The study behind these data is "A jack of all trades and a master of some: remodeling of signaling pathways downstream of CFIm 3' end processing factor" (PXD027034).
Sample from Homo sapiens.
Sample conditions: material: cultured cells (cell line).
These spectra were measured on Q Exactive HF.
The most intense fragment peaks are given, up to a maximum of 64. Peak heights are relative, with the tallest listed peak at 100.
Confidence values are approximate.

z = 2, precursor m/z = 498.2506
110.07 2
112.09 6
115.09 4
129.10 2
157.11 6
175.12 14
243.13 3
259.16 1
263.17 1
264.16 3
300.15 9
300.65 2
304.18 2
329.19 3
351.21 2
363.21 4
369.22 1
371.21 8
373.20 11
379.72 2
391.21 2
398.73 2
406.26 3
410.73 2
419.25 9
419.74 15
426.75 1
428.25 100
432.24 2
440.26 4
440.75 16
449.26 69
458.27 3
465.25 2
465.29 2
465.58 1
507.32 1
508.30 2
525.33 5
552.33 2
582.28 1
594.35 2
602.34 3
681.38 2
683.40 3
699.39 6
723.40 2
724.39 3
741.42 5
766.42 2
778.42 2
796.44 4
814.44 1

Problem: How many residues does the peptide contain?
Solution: 7 residues.

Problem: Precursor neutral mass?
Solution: Neutral mass = 2 × (m/z − 1.00728) = 994.487 Da.

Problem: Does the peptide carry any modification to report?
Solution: Yes. To report: phosphorylation on S3.

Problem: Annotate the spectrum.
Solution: 175.12 y1 +R; 525.33 y4 +PPR; 263.17 y4++; 304.18 b2 +RF; 157.11 y1-H2O; 507.32 y4-H2O; 508.30 y4-NH3; 594.35 y5-H3PO4; 741.42 y6-H3PO4; 371.21 y6-H3PO4++; 373.20 b3-H3PO4; 723.40 b6-H3PO4; 449.26 prec-H3PO4++; 351.21 PPR internal; 112.09 imm. R-NH3

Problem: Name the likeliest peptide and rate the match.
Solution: RFS[Phospho]PPRR, 90%; LEQVIGT[Phospho]R, 5%

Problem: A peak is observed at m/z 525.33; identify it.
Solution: For m/z 525.33, the assignment is y4: the last 4 residues (PPRR), charge 1+.

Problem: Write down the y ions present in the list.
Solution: y1 and y4.

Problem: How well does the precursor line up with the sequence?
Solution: m/z (calc) = 498.2504; error = +0.4 ppm.